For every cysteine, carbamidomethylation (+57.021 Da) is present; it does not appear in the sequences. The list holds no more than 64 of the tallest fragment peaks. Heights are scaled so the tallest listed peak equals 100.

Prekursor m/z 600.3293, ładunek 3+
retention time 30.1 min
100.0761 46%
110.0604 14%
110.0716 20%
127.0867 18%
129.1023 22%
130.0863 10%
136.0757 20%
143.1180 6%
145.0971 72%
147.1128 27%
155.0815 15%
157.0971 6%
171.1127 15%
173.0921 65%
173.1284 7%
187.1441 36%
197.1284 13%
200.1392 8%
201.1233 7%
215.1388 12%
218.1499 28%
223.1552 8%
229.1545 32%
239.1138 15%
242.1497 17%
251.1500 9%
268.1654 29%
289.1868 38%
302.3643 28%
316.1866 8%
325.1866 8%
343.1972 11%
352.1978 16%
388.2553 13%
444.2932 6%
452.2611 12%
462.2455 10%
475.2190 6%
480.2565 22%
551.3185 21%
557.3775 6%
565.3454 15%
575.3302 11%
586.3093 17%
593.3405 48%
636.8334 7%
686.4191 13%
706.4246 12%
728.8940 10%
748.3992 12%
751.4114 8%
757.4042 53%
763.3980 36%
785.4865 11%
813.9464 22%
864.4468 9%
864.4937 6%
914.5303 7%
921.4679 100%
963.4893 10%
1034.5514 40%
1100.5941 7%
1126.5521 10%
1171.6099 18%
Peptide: ATIGALTHIGTPDYVAAK, probability 99%
Modified residues: none; Explained intensity: 71%; From protein: Small ribosomal subunit protein uS5 (rpsE, Q5ZYM6); Protein positions: 140-157; Protein's organism: Legionella pneumophila; Precursor neutral mass: 1797.966 Da; Stretches of unproven order: A1-T2, A5-L6, P12-D13
Fragment assignments: 147.1128 y1, 218.1499 y2, 289.1868 y3, 145.0971 y3^2+, 388.2553 y4, 551.3185 y5, 763.3980 y7, 864.4468 y8, 921.4679 y9, 1034.5514 y10, 1171.6099 y11, 586.3093 y11^2+, 636.8334 y12^2+, 728.8940 y14^2+, 757.4042 y15^2+, 813.9464 y16^2+, 173.0921 b2, 343.1972 b4, 129.1023 y1-H2O, 130.0863 y1-NH3, 200.1392 y2-H2O, 201.1233 y2-NH3, 748.3992 y15-H2O^2+, 155.0815 b2-H2O, 268.1654 b3-H2O, 325.1866 b4-H2O, 143.1180 internal-IG-CO, 171.1127 internal-IG, 187.1441 internal-TI-CO, 197.1284 internal-TI-H2O, 215.1388 internal-TI, 223.1552 internal-HI-CO, 239.1138 internal-TH, 242.1497 internal-IGA, 251.1500 internal-HI, 352.1978 internal-LTH, 475.2190 internal-PDYV, 110.0716 immonium H, 136.0757 immonium Y
Looks chimeric with: VGEEVEIVGIR, charge 2, m/z 600.33; its peaks: 157.0971 b2, 444.2932 y4, 557.3775 y5, 686.4191 y6, 785.4865 y7, 914.5303 y8, 1100.5941 y10

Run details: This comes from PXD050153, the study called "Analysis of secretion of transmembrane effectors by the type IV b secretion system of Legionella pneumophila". Species sampled: Legionella pneumophila. The peptides come from proteins digested with trypsin. The instrument in this experiment was Q Exactive; ions were fragmented by HCD.